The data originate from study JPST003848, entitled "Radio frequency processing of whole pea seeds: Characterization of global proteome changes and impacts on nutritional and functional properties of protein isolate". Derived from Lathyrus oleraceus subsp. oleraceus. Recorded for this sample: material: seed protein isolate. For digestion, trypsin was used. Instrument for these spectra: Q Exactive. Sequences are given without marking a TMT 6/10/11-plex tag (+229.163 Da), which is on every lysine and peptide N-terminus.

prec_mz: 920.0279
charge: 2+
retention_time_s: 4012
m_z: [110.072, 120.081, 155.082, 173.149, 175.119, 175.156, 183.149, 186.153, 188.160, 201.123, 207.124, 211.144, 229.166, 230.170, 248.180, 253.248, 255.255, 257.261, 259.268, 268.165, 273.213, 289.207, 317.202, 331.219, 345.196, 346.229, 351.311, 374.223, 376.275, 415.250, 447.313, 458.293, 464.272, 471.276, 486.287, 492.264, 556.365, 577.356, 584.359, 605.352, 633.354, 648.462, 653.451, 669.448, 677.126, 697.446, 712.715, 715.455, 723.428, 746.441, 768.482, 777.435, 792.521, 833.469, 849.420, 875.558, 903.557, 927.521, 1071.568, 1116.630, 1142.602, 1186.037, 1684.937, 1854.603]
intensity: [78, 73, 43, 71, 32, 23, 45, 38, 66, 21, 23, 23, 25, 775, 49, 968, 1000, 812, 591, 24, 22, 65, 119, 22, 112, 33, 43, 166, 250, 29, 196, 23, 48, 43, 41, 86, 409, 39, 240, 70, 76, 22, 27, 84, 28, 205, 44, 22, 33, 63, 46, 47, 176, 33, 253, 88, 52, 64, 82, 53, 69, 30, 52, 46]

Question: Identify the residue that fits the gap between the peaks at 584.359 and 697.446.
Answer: Peak-to-peak difference 113.087; matches leucine or isoleucine (L/I), residue mass 113.084.

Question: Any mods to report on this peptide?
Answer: None to report.

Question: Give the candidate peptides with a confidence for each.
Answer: SGPILAGSGFFEAK
Probability correct: 99%
Could also be: none found

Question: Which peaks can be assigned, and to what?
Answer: 120.08 (immonium F), 230.17 (cleaved tag), 268.17 (internal GPI), 289.21 (a1), 317.20 (b1), 346.23 (a2), 374.22 (b2), 376.28 (y1), 447.31 (y2), 471.28 (b3), 556.37 (a4), 584.36 (b4), 669.45 (a5), 697.45 (b5), 723.43 (y4), 768.48 (b6), 927.52 (y6), 1071.57 (y8), 1116.63 (b10), 1142.60 (y9)

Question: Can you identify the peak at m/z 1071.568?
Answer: m/z 1071.568, ion y8, the last 8 residues (GSGFFEAK), charge 1+.

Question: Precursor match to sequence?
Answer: The m/z should be 920.0245 in theory, so the error is +3.7 ppm.

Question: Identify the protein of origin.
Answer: IAA-amino acid hydrolase ILR1-like 1 (KIW84_045959, A0A9D5ASI2, Pisum sativum), residues 211 to 224.

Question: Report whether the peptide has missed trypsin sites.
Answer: None.